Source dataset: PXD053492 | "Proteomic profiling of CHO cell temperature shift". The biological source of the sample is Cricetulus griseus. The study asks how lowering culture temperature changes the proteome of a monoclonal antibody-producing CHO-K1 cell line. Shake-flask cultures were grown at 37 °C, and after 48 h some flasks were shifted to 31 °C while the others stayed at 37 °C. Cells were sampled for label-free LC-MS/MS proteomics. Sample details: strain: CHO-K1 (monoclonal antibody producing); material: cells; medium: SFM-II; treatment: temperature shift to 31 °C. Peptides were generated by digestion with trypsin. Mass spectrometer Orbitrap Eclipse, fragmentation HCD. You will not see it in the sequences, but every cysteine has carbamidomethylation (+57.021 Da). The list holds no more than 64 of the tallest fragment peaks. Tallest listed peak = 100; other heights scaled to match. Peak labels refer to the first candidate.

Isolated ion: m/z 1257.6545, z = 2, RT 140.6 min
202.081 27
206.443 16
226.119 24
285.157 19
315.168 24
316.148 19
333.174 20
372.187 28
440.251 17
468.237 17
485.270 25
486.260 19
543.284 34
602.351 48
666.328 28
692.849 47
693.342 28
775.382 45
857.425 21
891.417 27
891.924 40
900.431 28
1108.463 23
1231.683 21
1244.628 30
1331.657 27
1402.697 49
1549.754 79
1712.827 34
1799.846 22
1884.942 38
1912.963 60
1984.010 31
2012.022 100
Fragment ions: y3 at 333.174, y6 at 602.351, b5 at 543.284, b11 at 1244.628, b12 at 1331.657, b12^2 at 666.328, b13 at 1402.697, b14 at 1549.754, b14^2 at 775.382, b15 at 1712.827, b16 at 1799.846, b16^2 at 900.431, b17 at 1912.963, b18 at 2012.022, y3-18 at 315.168, y3-17 at 316.148, y5-18 at 485.270, y5-17 at 486.260, b13-18^2 at 692.849, b13-17^2 at 693.342, b16-18^2 at 891.417, b16-17^2 at 891.924, a17 at 1884.942, a18 at 1984.010, internal NS at 202.081, internal GLN at 285.157, internal GLNS at 372.187
Best hit: ASLDRPFTNLESAFYSIVGLNSL (90%)
Modifications: none
Precursor error: +5.7 ppm
Matched intensity: 88%
Backbone bonds with an ion: 10 of 22
Precursor neutral mass: 2513.294 Da
Residues whose order the peaks leave open: A1-R5, P6-E11, G19-L20, N21-L23